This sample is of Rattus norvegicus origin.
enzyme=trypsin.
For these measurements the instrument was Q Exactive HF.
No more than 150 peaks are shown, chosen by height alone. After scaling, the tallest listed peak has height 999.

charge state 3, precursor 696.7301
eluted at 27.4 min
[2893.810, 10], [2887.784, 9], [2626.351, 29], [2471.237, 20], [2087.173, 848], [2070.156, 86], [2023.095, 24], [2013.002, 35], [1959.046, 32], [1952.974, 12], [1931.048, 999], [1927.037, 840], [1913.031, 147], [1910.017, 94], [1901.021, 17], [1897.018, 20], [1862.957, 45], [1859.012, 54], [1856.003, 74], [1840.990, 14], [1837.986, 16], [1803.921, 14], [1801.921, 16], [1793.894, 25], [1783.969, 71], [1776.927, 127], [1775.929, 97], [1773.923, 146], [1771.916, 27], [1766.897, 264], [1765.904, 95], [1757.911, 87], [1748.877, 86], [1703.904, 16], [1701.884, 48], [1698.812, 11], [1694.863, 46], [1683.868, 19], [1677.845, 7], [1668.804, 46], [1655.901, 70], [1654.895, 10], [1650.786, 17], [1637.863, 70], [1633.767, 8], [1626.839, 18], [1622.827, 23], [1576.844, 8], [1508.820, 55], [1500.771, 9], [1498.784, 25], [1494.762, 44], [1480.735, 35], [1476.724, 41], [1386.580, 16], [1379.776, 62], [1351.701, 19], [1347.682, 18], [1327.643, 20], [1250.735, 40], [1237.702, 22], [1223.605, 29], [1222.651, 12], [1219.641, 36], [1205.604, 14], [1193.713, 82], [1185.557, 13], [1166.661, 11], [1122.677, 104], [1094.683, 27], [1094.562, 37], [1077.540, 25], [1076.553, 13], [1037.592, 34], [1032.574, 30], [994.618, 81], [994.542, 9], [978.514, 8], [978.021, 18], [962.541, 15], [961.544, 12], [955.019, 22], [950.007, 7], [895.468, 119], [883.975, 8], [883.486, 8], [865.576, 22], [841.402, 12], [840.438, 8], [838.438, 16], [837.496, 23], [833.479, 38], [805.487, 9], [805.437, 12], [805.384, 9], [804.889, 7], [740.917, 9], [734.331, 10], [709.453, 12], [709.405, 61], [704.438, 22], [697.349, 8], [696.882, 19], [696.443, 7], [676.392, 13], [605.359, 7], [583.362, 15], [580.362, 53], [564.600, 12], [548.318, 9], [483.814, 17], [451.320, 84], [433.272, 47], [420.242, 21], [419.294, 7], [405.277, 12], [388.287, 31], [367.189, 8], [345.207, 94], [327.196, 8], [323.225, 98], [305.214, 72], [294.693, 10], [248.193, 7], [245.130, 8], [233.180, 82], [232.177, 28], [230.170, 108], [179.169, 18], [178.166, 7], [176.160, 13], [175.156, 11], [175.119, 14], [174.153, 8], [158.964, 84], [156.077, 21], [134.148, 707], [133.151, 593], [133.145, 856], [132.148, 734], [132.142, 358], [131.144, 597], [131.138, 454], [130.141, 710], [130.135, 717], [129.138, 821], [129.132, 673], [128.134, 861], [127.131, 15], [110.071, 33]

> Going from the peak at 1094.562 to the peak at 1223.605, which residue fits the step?
The residue mass of glutamate (E) is 129.043, which matches the gap of 129.043.

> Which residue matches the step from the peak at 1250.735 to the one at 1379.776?
The residue matching the gap of 129.041 is glutamate (E), residue mass 129.043.

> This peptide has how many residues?
It contains 10 residues.

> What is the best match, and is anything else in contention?
[+304.2071]-QK[+304.2071]EQAGEEEK[+304.2071]
How sure: 99%

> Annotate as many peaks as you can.
128.134 tag reporter; 133.145 tag reporter; 129.138 tag reporter; 132.148 tag reporter; 130.135 tag reporter; 130.141 tag reporter; 134.148 tag reporter; 129.132 tag reporter; 131.144 tag reporter; 133.151 tag reporter; 131.138 tag reporter; 132.142 tag reporter; 895.468 y5; 1122.677 b4; 451.320 y1; 1193.713 b5; 994.618 b3; 305.214 whole tag; 1637.863 b9; 1655.901 y9; 1379.776 b7; 709.405 y3; 1508.820 b8; 580.362 y2; 433.272 b1; 1250.735 b6; 1094.562 y7; 1223.605 y8; 1094.683 a4; 1077.540 y7-17; 865.576 b2; 127.131 tag reporter; 1205.604 y8-18; 1076.553 y7-18; 405.277 a1